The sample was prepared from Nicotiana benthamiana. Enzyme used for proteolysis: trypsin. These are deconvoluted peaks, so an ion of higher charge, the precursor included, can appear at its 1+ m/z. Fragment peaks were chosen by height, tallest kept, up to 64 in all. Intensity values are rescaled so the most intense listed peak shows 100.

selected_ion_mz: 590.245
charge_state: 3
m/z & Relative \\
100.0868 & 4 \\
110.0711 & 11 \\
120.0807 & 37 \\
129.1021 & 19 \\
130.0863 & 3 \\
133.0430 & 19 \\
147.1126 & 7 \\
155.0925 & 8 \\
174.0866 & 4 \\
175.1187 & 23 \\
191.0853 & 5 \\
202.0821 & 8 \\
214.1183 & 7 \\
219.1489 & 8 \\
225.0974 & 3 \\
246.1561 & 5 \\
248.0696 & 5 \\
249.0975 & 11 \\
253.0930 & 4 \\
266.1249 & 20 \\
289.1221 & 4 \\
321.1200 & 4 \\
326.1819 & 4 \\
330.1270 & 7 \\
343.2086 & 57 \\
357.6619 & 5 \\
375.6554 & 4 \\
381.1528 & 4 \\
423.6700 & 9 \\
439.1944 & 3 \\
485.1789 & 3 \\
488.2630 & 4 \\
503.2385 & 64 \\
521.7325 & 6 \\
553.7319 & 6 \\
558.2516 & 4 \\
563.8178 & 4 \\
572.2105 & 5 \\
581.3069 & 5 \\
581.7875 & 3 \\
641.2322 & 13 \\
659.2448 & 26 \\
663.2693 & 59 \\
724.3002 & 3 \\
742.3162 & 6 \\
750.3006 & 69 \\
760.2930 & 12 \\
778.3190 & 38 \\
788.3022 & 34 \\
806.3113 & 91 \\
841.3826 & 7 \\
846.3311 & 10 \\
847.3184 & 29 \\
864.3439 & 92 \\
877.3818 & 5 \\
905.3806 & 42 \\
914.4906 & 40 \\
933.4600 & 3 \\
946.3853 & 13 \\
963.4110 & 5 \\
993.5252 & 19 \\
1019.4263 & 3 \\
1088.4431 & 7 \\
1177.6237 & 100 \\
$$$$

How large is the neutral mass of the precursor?
A neutral mass of 1767.713 Da follows from (m/z − 1.00728) × 3.

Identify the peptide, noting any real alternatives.
1. M[Oxidation]AEHSSFVNSC[Carbamidomethyl]C[Carbamidomethyl]PAR, probability 99%

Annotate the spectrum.
H immonium: 110.0711
F immonium: 120.0807
C(cam) immonium: 133.0430
int(NS-CO): 174.0866
y1: 175.1187
a2: 191.0853
int(NS): 202.0821
int(VN): 214.1183
int(HS): 225.0974
y2: 246.1561
int(SC[Carbamidomethyl]): 248.0696
b6-H2O++: 321.1200
y3-NH3: 326.1819
b6++: 330.1270
y3: 343.2086
y6++: 375.6554
y7-H2O++: 423.6700
b4: 485.1789
y4: 503.2385
b10++: 553.7319
b5: 572.2105
b6-H2O: 641.2322
b6: 659.2448
y5: 663.2693
b7-CH4SO: 742.3162
y6: 750.3006
a7: 778.3190
b7-H2O: 788.3022
b7: 806.3113
b8-CH4SO: 841.3826
y7-H2O: 846.3311
y7-NH3: 847.3184
y7: 864.3439
a8: 877.3818
b8: 905.3806
y8-NH3: 946.3853
y8: 963.4110
b9: 1019.4263
b10-H2O: 1088.4431

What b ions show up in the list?
b4, b5, b6, b7, b8, b9 and b10.